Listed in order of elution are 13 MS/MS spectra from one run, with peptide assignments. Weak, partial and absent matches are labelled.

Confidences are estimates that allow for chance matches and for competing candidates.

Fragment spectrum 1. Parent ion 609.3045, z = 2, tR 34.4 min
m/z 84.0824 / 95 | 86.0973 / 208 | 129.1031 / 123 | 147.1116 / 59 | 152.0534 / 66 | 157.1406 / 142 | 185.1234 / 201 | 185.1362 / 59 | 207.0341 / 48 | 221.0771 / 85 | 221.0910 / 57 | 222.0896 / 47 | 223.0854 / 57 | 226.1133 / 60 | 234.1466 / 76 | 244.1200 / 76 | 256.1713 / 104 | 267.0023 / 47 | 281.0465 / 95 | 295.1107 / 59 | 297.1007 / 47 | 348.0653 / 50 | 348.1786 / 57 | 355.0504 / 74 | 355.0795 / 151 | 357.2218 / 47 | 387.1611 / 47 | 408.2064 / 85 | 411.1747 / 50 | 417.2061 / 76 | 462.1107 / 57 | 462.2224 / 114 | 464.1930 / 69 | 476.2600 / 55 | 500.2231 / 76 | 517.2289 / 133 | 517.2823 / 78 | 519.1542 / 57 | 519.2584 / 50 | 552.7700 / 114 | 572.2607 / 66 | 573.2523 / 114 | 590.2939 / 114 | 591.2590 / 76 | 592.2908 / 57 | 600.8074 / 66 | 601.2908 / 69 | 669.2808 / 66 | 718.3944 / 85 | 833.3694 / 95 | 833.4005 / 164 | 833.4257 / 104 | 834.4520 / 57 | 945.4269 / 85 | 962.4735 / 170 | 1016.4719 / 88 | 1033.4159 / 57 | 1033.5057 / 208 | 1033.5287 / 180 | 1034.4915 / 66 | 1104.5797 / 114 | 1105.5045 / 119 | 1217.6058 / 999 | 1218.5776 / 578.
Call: LAAEDKQNNSK
Conf.: 99%
Next best: n/a
Precursor mass error: -8.5 ppm
Matched intensity: 52%
Protein match: UTP--glucose-1-phosphate uridylyltransferase (Lreu_0372, A5VIG7)
Peak labels:
147.1116,y1
234.1466,y2
348.1786,y3
462.2224,y4
590.2939,y5
718.3944,y6
833.4005,y7
417.2061,y7^2
962.4735,y8
1033.5057,y9
517.2289,y9^2
552.7700,y10^2
185.1234,b2
256.1713,b3
500.2231,b5
129.1031,y1-18
572.2607,y5-18
573.2523,y5-17
408.2064,y7-18^2
945.4269,y8-17
1016.4719,y9-17
600.8074,parent-17^2
1217.6058,parent
84.0824,imm(K-17)
86.0973,imm(L/I)

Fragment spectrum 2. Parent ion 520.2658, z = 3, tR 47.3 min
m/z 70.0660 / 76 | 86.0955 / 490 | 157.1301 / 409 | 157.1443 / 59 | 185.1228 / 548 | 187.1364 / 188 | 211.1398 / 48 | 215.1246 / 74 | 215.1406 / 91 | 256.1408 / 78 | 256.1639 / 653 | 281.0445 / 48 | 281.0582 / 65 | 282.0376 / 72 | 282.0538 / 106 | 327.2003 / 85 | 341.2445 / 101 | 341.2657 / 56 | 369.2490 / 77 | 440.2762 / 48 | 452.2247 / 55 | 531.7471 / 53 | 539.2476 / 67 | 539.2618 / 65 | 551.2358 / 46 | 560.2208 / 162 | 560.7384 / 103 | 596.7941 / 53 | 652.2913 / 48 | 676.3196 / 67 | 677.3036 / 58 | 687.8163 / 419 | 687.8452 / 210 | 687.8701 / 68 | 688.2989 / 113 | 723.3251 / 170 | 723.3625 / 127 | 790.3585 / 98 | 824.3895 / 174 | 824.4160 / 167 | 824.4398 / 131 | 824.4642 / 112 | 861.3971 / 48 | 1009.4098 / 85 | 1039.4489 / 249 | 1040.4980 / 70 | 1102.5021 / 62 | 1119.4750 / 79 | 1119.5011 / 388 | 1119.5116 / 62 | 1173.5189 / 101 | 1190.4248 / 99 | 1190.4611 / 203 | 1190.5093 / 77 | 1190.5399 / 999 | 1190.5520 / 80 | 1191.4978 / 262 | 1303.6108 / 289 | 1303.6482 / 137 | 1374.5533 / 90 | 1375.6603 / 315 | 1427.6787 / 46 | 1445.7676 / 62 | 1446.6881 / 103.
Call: IAAIAGSNANHSYNR
Conf.: 99%
Next best: n/a
Precursor mass error: +6.9 ppm
Matched intensity: 53%
Protein match: NADPH-dependent FMN reductase (Lreu_0090, A5VHP1)
Peak labels:
452.2247,y3
539.2618,y4
676.3196,y5
790.3585,y6
861.3971,y7
531.7471,y9^2
1119.5011,y10
1190.5399,y11
1303.6108,y12
652.2913,y12^2
687.8163,y13^2
723.3625,y14^2
185.1228,b2
256.1639,b3
369.2490,b4
440.2762,b5
1102.5021,y10-17
551.2358,y10-18^2
1173.5189,y11-17
1427.6787,y14-18
157.1301,a2
327.2003,int AAIA
86.0955,imm(L/I)

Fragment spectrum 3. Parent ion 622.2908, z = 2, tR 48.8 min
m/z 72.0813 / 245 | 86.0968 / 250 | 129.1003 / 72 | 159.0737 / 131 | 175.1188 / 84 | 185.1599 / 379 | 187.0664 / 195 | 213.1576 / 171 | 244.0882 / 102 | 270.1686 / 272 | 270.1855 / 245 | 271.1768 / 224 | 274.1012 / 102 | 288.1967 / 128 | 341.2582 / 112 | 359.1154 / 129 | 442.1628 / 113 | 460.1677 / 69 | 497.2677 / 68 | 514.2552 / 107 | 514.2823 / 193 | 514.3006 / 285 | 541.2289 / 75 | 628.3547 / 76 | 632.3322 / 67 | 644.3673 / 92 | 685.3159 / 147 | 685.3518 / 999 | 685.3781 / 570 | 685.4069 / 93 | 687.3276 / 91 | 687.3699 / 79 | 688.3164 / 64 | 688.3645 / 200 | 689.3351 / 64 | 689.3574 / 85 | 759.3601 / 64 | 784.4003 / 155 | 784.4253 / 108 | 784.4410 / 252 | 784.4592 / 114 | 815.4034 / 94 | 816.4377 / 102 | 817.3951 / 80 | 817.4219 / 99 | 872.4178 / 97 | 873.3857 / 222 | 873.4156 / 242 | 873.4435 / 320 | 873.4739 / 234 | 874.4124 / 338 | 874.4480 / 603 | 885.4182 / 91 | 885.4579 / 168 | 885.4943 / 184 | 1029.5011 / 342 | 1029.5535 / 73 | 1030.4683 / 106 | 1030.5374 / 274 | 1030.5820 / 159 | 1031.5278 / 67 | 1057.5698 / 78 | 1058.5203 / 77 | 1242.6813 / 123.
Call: DAGDTVGNPEIR
Conf.: 99%
Next best: n/a
Precursor mass error: -13.7 ppm
Matched intensity: 34%
Protein match: Ribonuclease J (rnj, A5VLN7)
Peak labels:
175.1188,y1
288.1967,y2
514.3006,y4
628.3547,y5
685.3518,y6
784.4253,y7
885.4943,y8
187.0664,b2
244.0882,b3
359.1154,b4
460.1677,b5
270.1855,y2-18
271.1768,y2-17
497.2677,y4-17
442.1628,b5-18
541.2289,b6-18
159.0737,a2
274.1012,int GDT
72.0813,imm(V)
86.0968,imm(L/I)

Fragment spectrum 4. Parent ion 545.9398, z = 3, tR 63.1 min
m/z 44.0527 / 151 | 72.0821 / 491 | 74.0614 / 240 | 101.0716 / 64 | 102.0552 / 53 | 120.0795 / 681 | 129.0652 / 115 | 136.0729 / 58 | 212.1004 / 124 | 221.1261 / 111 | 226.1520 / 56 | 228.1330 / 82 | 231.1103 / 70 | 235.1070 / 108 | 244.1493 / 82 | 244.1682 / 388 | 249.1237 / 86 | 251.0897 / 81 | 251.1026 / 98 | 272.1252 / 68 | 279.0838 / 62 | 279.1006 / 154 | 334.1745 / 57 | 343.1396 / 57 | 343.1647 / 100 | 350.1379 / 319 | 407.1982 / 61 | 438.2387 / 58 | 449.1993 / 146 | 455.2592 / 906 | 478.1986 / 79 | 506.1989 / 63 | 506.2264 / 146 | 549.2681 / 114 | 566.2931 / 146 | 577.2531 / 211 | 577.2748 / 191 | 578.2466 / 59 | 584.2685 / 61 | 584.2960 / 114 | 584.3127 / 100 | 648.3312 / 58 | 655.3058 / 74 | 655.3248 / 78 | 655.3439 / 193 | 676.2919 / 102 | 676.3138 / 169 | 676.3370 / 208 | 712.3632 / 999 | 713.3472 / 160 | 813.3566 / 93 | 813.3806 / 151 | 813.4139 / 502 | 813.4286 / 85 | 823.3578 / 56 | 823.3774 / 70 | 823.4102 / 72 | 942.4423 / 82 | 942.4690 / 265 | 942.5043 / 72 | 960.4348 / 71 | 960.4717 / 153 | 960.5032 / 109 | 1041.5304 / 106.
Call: AGVDYAVFTGAEPNPK
Conf.: 99%
Next best: n/a
Precursor mass error: +2.2 ppm
Matched intensity: 78%
Protein match: Iron-containing alcohol dehydrogenase (Lreu_0030, A5VHI2)
Peak labels:
74.0614,y1^2
244.1682,y2
455.2592,y4
584.2960,y5
655.3439,y6
712.3632,y7
813.4139,y8
407.1982,y8^2
960.4717,y9
129.0652,b2
228.1330,b3
343.1647,b4
506.2264,b5
577.2531,b6
676.3370,b7
823.4102,b8
226.1520,y2-18
438.2387,y4-17
566.2931,y5-18
942.4690,y9-18
1041.5304,y10-18
101.0716,a2
549.2681,a6
648.3312,a7
212.1004,int PN
221.1261,int FT-28
231.1103,int FT-18
235.1070,int YA
249.1237,int FT
251.1026,int DY-28
272.1252,int GVD
279.1006,int DY
334.1745,int YAV
350.1379,int DYA
449.1993,int VDYA
72.0821,imm(V)
102.0552,imm(E)
120.0795,imm(F)
136.0729,imm(Y)
578.2466,b6+i

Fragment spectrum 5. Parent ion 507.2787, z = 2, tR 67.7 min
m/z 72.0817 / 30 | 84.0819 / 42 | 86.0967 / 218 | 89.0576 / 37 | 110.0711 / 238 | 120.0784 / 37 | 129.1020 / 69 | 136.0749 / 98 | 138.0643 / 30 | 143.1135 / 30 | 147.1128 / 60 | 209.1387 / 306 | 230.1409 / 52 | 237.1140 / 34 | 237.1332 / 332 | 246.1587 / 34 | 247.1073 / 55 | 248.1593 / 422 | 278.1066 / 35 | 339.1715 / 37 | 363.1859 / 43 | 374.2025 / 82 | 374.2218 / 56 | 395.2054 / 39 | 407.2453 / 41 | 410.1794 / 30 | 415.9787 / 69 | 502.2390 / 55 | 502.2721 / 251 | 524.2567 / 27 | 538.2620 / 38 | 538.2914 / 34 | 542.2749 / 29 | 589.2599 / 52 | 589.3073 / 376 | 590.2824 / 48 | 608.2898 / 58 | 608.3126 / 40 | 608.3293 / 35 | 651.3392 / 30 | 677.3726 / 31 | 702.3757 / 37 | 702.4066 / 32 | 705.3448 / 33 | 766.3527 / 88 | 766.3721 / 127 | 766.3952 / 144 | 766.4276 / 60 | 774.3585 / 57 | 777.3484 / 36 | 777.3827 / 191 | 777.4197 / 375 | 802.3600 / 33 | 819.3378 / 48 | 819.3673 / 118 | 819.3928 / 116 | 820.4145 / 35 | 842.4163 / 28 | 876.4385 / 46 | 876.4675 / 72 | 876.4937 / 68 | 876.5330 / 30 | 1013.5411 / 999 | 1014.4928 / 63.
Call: HVGLMLDTK
Conf.: 99%
Next best: n/a
Precursor mass error: +5.2 ppm
Matched intensity: 61%
Protein match: Pyruvate kinase (Lreu_0751, A5VJJ1)
Peak labels:
147.1128,y1
248.1593,y2
363.1859,y3
777.4197,y7
876.4937,y8
237.1332,b2
407.2453,b4
538.2914,b5
651.3392,b6
766.3952,b7
129.1020,y1-18
230.1409,y2-18
589.3073,y5-18
590.2824,y5-17
702.3757,y6-18
209.1387,a2
1013.5411,parent
72.0817,imm(V)
84.0819,imm(K-17)
86.0967,imm(L/I)
110.0711,imm(H)

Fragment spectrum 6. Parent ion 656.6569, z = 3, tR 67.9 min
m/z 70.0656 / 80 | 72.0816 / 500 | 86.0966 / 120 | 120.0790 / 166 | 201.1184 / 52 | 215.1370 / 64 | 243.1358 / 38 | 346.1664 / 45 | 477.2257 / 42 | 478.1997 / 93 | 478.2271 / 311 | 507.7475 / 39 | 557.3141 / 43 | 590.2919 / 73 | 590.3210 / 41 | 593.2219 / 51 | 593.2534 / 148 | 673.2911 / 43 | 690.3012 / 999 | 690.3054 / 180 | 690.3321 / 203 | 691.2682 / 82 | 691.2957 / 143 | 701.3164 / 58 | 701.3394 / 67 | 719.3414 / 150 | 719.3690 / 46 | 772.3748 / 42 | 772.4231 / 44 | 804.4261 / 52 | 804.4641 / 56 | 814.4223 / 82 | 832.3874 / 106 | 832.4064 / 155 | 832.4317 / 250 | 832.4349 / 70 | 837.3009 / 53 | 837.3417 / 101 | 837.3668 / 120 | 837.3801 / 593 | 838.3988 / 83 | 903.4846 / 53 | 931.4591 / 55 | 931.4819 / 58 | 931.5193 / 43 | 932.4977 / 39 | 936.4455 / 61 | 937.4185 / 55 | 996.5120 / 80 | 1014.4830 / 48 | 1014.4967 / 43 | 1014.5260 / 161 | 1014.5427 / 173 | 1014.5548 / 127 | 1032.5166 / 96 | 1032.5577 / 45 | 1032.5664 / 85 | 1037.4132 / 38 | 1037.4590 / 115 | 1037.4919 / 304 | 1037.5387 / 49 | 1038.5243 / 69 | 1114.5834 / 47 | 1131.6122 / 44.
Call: ELPHGANLVTVFPDSSER
Conf.: 99%
Next best: n/a
Precursor mass error: -13.2 ppm
Matched intensity: 49%
Protein match: cysteine synthase (Lreu_1553, A5VLS2)
Peak labels:
478.2271,y4
593.2534,y5
690.3054,y6
837.3801,y7
936.4455,y8
1037.4919,y9
243.1358,b2
719.3414,b7
832.4317,b8
931.4819,b9
1032.5577,b10
1131.6122,b11
673.2911,y6-17
701.3394,b7-18
814.4223,b8-18
1014.5427,b10-18
1114.5834,b11-17
557.3141,b11-18^2
215.1370,a2
804.4261,a8
477.2257,int PHGAN
70.0656,imm(P)
72.0816,imm(V)
86.0966,imm(L/I)
120.0790,imm(F)
932.4977,b9+i

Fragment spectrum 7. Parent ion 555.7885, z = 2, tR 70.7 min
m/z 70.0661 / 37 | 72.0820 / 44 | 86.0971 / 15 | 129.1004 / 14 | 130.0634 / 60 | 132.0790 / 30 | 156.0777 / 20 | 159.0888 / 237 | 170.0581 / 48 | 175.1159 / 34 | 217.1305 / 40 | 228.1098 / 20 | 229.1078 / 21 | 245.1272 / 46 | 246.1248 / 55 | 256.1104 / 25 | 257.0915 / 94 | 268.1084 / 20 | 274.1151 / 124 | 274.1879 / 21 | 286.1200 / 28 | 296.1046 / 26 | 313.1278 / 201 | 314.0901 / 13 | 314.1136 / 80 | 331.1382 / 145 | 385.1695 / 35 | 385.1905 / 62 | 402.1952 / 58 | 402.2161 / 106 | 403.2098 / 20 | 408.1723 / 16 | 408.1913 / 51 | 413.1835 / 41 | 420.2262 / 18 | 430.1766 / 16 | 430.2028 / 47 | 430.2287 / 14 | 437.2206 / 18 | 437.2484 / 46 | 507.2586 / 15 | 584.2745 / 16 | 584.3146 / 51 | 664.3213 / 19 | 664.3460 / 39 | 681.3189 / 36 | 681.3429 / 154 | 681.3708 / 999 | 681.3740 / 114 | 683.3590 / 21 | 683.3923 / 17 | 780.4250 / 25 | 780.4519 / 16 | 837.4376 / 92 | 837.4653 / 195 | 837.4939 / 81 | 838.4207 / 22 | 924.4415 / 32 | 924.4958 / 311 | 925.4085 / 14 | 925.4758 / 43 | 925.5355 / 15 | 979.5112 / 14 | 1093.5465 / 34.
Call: WSGVPFYVR
Conf.: 99%
Next best: n/a
Precursor mass error: -3.0 ppm
Matched intensity: 66%
Protein match: Glucose-6-phosphate 1-dehydrogenase (zwf, A5VMD0)
Peak labels:
175.1159,y1
274.1879,y2
437.2484,y3
584.3146,y4
681.3708,y5
780.4519,y6
837.4653,y7
924.4958,y8
274.1151,b2
331.1382,b3
430.2028,b4
420.2262,y3-17
664.3460,y5-17
256.1104,b2-18
313.1278,b3-18
246.1248,a2
402.2161,a4
217.1305,int PF-28
245.1272,int PF
408.1913,int PFY
507.2586,int VPFY
70.0661,imm(P)
72.0820,imm(V)
159.0888,imm(W)

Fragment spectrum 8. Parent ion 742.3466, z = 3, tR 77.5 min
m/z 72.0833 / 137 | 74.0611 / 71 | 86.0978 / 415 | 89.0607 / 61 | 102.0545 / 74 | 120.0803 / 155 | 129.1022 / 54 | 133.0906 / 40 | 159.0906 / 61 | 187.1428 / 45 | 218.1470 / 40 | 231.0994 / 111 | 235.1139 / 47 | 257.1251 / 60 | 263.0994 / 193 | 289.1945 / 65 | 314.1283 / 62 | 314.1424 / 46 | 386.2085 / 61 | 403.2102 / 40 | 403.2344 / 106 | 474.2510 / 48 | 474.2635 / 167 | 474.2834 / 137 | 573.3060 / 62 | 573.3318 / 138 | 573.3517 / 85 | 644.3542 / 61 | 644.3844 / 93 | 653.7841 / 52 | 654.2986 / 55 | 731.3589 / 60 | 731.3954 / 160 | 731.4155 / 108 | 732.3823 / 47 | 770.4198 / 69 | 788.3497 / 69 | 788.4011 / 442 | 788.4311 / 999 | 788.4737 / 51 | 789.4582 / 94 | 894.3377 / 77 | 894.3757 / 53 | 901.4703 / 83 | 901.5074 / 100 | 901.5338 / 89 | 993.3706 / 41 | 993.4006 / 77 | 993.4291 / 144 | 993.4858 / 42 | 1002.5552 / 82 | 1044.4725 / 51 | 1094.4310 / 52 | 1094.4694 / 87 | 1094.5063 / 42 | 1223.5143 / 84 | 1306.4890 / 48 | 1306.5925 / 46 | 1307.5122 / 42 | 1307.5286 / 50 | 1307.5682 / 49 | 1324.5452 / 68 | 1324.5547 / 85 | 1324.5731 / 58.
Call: FDWDKSDVTETIGSAVANAAK
Conf.: 99%
Next best: n/a
Precursor mass error: -21.0 ppm
Matched intensity: 63%
Protein match: Pyruvate kinase (Lreu_0751, A5VJJ1)
Peak labels:
74.0611,y1^2
218.1470,y2
289.1945,y3
403.2344,y4
474.2635,y5
573.3318,y6
644.3844,y7
731.3954,y8
788.4311,y9
901.5074,y10
1002.5552,y11
263.0994,b2
894.3757,b7
993.4291,b8
1094.4694,b9
1223.5143,b10
1324.5731,b11
129.1022,y1-18
386.2085,y4-17
770.4198,y9-18
1306.5925,b11-18
1307.5286,b11-17
653.7841,b11-18^2
654.2986,b11-17^2
235.1139,a2
231.0994,int TE
257.1251,int ANA
72.0833,imm(V)
86.0978,imm(L/I)
102.0545,imm(E)
120.0803,imm(F)
159.0906,imm(W)

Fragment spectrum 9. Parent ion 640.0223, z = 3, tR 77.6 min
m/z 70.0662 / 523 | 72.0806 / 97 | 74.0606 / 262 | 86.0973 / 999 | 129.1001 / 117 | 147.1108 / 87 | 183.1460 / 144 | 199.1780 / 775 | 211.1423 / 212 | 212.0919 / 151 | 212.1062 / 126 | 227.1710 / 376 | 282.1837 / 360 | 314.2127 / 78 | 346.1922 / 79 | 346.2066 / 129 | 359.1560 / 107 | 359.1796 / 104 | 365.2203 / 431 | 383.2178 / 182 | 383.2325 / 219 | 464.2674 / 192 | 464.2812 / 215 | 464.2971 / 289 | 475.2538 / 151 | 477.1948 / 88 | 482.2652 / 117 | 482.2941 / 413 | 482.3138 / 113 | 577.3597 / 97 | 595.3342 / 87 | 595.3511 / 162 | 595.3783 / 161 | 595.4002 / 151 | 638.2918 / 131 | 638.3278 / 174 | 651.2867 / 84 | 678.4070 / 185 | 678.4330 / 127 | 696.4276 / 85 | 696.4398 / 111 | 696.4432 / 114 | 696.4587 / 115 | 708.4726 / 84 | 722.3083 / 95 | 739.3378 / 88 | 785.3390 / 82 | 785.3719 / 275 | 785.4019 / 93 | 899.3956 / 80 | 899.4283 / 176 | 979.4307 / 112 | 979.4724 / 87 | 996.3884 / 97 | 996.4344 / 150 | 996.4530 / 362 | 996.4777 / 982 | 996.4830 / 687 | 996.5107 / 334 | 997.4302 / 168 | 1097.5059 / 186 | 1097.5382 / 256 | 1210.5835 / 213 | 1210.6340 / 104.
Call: IIPLATVITPNFYEAQK
Conf.: 99%
Next best: n/a
Precursor mass error: -8.4 ppm
Matched intensity: 55%
Protein match: Hydroxymethylpyrimidine/phosphomethylpyrimidine kinase (Lreu_1271, A5VL04)
Peak labels:
147.1108,y1
74.0606,y1^2
346.2066,y3
475.2538,y4
638.3278,y5
785.3719,y6
899.4283,y7
996.4777,y8
1097.5382,y9
1210.6340,y10
227.1710,b2
708.4726,b7
129.1001,y1-18
979.4724,y8-17
199.1780,a2
183.1460,int IP-28
211.1423,int IP
212.1062,int PN
282.1837,int PLA
314.2127,int TVI
383.2325,int PLAT
482.2941,int PLATV
595.3783,int PLATVI
651.2867,int PNFYE
722.3083,int PNFYEA
70.0662,imm(P)
72.0806,imm(V)
86.0973,imm(L/I)

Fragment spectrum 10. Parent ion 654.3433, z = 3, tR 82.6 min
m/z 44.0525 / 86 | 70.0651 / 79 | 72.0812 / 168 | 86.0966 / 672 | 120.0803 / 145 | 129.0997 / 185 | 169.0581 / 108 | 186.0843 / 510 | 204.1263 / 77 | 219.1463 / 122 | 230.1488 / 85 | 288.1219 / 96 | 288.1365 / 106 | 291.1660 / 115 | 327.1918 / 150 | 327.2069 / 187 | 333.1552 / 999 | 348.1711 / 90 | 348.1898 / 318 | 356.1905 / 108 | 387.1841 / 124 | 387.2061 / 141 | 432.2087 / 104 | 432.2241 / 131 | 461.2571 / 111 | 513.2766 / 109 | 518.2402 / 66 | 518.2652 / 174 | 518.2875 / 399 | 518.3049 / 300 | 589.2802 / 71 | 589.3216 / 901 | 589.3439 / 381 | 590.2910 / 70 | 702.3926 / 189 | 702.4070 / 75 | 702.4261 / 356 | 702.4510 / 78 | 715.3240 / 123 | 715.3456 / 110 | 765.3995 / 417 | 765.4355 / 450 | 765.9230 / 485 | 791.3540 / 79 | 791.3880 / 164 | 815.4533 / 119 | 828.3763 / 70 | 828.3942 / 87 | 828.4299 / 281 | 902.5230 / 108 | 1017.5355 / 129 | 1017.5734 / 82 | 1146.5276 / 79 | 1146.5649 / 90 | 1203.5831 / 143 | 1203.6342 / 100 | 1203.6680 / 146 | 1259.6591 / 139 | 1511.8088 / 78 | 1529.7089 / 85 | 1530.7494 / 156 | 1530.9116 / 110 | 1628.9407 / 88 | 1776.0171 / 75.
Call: ANFVPTKWDSLIAGLGSGK
Conf.: 99%
Next best: n/a
Precursor mass error: -17.2 ppm
Matched intensity: 55%
Protein match: Amino acid ABC transporter substrate-binding protein, PAAT family (Lreu_0296, A5VI92)
Peak labels:
204.1263,y2
291.1660,y3
348.1898,y4
461.2571,y5
518.2875,y6
589.3216,y7
702.4070,y8
902.5230,y10
1017.5734,y11
1203.6342,y12
765.4355,y15^2
1628.9407,y16
1776.0171,y17
186.0843,b2
333.1552,b3
432.2241,b4
1146.5649,b10
1259.6591,b11
129.0997,y1-18
1511.8088,y15-18
169.0581,b2-17
230.1488,int TK
327.2069,int PTK
513.2766,int PTKW
715.3456,int PTKWDS
70.0651,imm(P)
72.0812,imm(V)
86.0966,imm(L/I)
120.0803,imm(F)

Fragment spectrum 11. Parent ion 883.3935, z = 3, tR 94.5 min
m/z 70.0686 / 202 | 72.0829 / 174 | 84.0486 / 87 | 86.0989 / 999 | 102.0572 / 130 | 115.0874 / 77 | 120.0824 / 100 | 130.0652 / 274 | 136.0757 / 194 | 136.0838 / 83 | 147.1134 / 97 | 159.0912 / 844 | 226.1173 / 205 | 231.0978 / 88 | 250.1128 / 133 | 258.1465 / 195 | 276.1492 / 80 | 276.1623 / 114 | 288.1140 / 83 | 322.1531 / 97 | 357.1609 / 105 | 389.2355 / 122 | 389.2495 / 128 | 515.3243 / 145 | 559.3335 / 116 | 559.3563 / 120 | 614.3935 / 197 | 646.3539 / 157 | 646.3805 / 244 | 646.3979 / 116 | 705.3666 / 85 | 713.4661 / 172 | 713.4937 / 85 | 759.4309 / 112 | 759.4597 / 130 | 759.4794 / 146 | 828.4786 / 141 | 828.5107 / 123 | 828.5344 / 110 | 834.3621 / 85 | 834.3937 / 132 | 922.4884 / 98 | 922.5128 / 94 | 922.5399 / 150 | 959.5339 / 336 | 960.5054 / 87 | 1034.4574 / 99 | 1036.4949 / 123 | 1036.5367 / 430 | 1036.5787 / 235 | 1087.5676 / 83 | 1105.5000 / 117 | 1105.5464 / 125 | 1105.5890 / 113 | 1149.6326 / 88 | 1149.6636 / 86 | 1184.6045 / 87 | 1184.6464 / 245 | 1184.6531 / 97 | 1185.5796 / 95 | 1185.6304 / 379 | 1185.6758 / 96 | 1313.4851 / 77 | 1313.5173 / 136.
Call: WSTGEEYTTEEWINYLSGIIEK
Conf.: 90%
Next best: n/a
Precursor mass error: -28.0 ppm
Matched intensity: 39%
Protein match: Enolase (eno, A0A317GFU2)
Peak labels:
147.1134,y1
276.1492,y2
389.2355,y3
559.3563,y5
646.3805,y6
759.4597,y7
922.5128,y8
1036.5787,y9
1149.6636,y10
1313.5173,b11
258.1465,y2-18
130.0652,y2-17^2
357.1609,b3-18
86.0989,imm(L/I)
102.0572,imm(E)
136.0757,imm(Y)
159.0912,imm(W)

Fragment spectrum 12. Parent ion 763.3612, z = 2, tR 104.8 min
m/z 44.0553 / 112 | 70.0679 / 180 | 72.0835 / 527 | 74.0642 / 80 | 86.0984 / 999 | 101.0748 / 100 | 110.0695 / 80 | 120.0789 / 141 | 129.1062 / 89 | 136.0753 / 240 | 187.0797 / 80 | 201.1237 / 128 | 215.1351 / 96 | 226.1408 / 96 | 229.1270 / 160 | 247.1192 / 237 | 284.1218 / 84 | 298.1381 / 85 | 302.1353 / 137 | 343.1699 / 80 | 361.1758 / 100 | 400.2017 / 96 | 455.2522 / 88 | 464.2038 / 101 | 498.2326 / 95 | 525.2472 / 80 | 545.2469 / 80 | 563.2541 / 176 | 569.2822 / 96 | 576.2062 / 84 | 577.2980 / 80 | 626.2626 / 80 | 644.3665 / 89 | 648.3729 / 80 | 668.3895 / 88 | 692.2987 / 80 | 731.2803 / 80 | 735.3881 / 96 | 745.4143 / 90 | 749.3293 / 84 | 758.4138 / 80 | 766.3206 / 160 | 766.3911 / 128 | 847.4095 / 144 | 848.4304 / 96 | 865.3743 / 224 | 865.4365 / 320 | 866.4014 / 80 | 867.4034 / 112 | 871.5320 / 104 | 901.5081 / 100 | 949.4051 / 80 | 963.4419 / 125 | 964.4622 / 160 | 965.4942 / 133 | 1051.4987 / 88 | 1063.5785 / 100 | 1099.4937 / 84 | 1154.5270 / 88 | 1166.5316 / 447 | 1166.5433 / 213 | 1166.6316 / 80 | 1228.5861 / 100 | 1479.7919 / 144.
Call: EGGHTVGAGVVSDILD
Conf.: 90%
Next best: n/a
Precursor mass error: -22.4 ppm
Matched intensity: 38%
Protein match: Elongation factor Tu (tuf, A5VJ92)
Peak labels:
247.1192,y2
766.3206,b9
865.4365,b10
964.4622,b11
1051.4987,b12
1166.5433,b13
229.1270,y2-18
464.2038,b5-18
563.2541,b6-18
847.4095,b10-18
72.0835,imm(V)
86.0984,imm(L/I)
110.0695,imm(H)

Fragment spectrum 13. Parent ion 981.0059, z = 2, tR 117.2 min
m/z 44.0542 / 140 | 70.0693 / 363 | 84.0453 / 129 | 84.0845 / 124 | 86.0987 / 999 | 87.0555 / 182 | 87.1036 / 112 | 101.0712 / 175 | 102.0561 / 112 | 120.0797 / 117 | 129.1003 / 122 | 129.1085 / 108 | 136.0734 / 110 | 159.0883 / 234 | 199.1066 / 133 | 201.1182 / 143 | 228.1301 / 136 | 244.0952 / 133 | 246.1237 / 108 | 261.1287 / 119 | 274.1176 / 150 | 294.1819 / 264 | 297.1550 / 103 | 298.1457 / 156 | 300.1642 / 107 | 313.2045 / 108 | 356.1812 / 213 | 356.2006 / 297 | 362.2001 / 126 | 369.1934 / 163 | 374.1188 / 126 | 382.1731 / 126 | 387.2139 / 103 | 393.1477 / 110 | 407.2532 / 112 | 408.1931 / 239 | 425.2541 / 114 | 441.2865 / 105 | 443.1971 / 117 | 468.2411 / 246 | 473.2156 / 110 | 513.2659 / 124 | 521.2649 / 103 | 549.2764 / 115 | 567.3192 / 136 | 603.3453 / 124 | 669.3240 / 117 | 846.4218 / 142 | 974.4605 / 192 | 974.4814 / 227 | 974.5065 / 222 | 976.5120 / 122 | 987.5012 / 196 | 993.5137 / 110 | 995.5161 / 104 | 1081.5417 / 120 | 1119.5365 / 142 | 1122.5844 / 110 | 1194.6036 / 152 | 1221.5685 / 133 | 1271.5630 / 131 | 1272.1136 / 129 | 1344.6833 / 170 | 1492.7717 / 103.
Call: LNQIGTLTETVEAIEMAK
Conf.: 60%
Next best: n/a
Peak labels:
1221.5685,y11
1492.7717,y14
228.1301,b2
356.2006,b3
129.1003,y1-18
201.1182,y2-17
974.4814,y9-17
84.0453,imm(E-18)
86.0987,imm(L/I)
87.0555,imm(N)
101.0712,imm(Q)
102.0561,imm(E)
87.1036,imm(L/I)+i

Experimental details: Cells removed by repeated centrifugation and 0.45 µm filtration; vesicles pelleted by ultracentrifugation. Pellets lysed by pressure in n-propanol/ammonium bicarbonate; pressure-cycling trypsin digestion; C18 nano-LC 180 min gradient, TripleTOF 5600 data-dependent MS/MS. Sample conditions: organism: Lactobacillus reuteri; strain: ATCC 23272; material: cell pellet; time: 60 h growth; medium: MRS broth, anaerobic. Digestion protease: trypsin. Data acquired on TripleTOF 5600.